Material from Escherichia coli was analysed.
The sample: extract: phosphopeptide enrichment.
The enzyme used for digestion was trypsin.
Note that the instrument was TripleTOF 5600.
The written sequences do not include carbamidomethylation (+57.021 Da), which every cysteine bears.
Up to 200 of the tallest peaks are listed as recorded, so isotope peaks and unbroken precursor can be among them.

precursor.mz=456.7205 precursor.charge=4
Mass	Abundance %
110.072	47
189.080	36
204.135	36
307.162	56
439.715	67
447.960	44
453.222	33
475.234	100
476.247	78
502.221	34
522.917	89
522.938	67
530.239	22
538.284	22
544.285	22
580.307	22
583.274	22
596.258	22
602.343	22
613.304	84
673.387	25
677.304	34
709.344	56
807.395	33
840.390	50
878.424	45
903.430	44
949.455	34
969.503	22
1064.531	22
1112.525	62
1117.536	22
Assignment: EQGLHFYAAGHHATER, probability 90%
Chemical formula: C80H114N26O24
Monoisotopic mass: 1822.8499 Da
Error: +1.6 ppm
Intensity explained: 50%
Bonds covered: 7 of 15
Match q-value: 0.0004
Taxon: Escherichia coli
Fragment assignments: Imm-H (110.07) | y5²⁺ (307.16) | y8²⁺ (439.72) | y9²⁺ (475.23) | y4 (476.25) | y14³⁺ (522.92) | y5 (613.30) | y7 (807.40) | y8 (878.42) | y9 (949.46) | y10 (1112.53)